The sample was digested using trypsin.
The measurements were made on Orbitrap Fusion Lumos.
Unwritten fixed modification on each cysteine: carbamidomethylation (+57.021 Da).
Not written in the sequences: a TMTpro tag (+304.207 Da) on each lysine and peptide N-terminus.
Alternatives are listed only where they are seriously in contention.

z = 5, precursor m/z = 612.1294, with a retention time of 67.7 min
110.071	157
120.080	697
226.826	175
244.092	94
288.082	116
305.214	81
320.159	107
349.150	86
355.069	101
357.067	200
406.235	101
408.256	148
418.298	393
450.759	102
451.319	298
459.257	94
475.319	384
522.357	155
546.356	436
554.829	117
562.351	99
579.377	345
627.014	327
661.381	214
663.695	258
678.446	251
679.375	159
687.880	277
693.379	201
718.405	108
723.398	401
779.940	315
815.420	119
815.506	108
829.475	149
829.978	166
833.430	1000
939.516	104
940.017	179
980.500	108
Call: LGADGDFAQGYVIAHEVGHHVQK, probability 99%
Mods: only the fixed ones
Formula: C125[13C]14H212N34[15N]4O39
Error: -0.6 ppm
Backbone bonds with an ion: 17 of 22
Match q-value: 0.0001
Observed mass: 3055.611 Da
Residues the ladder does not order: A8-Q9, G10-Y11, H15-E16, V17-H19
Assigned peaks: Imm-H = 110.071; Imm-F = 120.080; int(GAD) = 244.092; int(DGD) = 288.082; tag ion = 305.214; int(GYV) = 320.159; int(QGY) = 349.150; y4++ = 408.256; b1+ = 418.298; y1+ = 451.319; b2+ = 475.319; b3+ = 546.356; y7++ = 554.829; y2-NH3+ = 562.351; y2+ = 579.377; b4+ = 661.381; y3+ = 678.446; y9++ = 687.880; b5+ = 718.405; y10++ = 723.398; y11++ = 779.940; b6-H2O+ = 815.420; y4+ = 815.506; y12++ = 829.475; y12++ isotope = 829.978; b6+ = 833.430; y14++ = 939.516; y14++ isotope = 940.017; b7+ = 980.500